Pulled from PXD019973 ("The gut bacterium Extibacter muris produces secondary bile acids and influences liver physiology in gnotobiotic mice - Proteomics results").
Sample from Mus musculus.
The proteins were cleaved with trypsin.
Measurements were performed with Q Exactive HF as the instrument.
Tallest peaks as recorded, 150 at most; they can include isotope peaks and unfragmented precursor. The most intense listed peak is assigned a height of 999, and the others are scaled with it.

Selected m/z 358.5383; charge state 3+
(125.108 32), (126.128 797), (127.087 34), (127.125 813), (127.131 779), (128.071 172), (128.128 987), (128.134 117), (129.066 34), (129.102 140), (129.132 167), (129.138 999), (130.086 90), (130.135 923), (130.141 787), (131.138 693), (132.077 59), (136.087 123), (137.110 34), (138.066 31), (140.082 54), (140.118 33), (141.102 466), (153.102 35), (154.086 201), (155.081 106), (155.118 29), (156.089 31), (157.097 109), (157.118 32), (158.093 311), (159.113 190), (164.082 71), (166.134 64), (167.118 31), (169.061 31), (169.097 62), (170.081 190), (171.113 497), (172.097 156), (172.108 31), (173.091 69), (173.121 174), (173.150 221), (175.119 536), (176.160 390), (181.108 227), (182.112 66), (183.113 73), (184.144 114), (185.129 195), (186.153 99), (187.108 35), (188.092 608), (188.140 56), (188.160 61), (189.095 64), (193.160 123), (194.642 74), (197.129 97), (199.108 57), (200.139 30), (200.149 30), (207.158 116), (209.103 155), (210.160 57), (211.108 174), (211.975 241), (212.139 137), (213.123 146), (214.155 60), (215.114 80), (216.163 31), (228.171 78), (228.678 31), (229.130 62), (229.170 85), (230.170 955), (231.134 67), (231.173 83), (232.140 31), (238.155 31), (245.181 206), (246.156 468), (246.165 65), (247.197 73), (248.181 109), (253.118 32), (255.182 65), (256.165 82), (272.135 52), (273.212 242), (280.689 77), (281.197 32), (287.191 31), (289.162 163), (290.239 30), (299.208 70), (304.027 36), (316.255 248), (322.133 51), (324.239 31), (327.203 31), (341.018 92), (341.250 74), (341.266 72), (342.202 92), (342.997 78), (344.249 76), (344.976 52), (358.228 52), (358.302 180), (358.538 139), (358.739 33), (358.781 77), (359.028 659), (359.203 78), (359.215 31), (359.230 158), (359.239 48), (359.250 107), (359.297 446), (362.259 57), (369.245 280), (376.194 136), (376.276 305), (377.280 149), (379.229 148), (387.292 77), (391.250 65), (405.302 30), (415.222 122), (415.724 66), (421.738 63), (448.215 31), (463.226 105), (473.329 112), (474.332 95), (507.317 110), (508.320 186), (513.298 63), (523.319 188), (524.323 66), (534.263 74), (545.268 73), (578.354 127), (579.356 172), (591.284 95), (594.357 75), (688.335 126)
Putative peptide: (+229.16)-RPGASSGGR, high
PTMs: a TMT 6/10/11-plex tag on the N-terminus; Molecular formula: C40[13C]4H77N16[15N]O14; Precursor error: -0.9 ppm; Backbone bonds with an ion: 8 of 8; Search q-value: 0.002
Ion assignments: 126.128 [tag reporter]; 127.125 [tag reporter]; 127.131 [tag reporter]; 128.128 [tag reporter]; 128.134 [tag reporter]; 129.132 [tag reporter]; 129.138 [tag reporter]; 130.135 [tag reporter]; 130.141 [tag reporter]; 131.138 [tag reporter]; 158.093 [y1-NH3+]; 175.119 [y1+]; 215.114 [y2-NH3+]; 230.170 [tag ion]; 231.173 [tag ion isotope]; 232.140 [y2+]; 272.135 [y3-NH3+]; 289.162 [y3+]; 358.538 [precursor+++]; 376.194 [y4+]; 421.738 [b7++]; 463.226 [y5+]; 523.319 [b3-NH3+]; 524.323 [b3-NH3+ isotope]; 534.263 [y6+]; 591.284 [y7+]; 594.357 [b4-NH3+]; 688.335 [y8+]